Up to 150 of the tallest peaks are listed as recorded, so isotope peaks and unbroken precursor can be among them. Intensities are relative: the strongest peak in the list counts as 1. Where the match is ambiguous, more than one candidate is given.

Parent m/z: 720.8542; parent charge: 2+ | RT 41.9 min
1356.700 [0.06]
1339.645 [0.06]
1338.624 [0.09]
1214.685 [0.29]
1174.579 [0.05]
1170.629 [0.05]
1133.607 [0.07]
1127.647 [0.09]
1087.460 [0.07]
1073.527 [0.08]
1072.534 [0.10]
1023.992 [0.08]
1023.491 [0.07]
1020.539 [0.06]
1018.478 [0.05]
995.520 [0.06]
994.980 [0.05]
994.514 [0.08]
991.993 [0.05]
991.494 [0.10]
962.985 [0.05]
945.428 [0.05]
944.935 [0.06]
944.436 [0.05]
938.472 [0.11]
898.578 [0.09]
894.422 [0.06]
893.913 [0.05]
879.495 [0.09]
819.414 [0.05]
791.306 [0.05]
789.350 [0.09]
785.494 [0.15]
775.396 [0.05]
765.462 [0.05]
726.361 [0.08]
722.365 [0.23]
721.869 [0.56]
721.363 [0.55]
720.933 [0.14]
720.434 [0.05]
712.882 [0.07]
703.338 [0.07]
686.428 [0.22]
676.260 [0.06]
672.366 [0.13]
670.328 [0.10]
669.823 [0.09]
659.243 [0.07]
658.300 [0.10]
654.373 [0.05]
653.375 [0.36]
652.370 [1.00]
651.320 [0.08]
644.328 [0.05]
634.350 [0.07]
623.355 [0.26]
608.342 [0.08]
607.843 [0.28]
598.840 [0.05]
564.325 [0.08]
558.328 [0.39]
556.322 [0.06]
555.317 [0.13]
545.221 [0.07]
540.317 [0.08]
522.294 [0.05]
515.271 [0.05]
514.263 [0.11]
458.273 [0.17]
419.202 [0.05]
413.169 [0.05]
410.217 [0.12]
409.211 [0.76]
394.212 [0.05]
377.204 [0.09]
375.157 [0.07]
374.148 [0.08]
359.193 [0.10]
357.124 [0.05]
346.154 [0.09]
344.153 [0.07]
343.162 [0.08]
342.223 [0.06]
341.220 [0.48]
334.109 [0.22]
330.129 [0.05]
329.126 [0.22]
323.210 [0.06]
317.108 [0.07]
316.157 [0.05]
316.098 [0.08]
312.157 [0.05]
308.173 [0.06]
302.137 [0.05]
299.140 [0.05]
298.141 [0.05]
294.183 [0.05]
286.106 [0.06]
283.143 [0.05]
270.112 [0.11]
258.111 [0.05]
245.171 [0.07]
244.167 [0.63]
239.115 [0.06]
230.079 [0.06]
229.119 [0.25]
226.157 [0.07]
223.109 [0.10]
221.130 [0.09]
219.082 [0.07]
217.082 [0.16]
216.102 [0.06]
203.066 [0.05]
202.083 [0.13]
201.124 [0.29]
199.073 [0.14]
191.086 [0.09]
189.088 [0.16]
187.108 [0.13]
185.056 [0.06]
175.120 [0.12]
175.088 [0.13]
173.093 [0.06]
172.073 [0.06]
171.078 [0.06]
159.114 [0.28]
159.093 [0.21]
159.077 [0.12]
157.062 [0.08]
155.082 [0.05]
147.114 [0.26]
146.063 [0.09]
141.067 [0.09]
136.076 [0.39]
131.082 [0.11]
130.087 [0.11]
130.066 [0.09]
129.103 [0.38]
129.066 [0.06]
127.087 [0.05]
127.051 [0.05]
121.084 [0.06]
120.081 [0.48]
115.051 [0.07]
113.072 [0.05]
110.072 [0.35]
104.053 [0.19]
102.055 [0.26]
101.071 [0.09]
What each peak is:
147.114: y1 +K
244.167: y2 +P
359.193: y3 +D
555.317: y5 +PV
652.370: y6 +P
879.495: y8 +NL
219.082: b2 +MS
334.109: b3 +D
676.260: b6 +LDN
789.350: b7 +L
129.103: y1-H2O
130.087: y1-NH3
226.157: y2-H2O
316.098: b3-H2O
659.243: b6-NH3
191.086: a2
294.183: int. PPV
312.157: int. PVD
343.162: int. LDN
409.211: int. PPVD
104.053: imm M
245.171: y2+i
410.217: int. PPVD+i
556.322: y5+i
653.375: y6+i
654.373: y6+2i
Peptide call: MSDLDNLPPVDPK (99%)
Monoisotopic mass: 1439.6966 Da; Error: -1.9 ppm; Matched intensity: 27%; Backbone bonds with an ion: 9 of 12; Protein: Valine--tRNA ligase, mitochondrial (VAS1, P07806); Location: 47-59

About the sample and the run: Sample from Saccharomyces cerevisiae. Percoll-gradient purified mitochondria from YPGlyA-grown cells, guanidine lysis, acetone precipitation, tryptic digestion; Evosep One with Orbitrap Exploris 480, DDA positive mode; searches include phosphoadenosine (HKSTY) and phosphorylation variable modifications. Experimental condition: material: mitochondria; method: Orbitrap Exploris 480, DDA positive mode. The sample was digested using trypsin.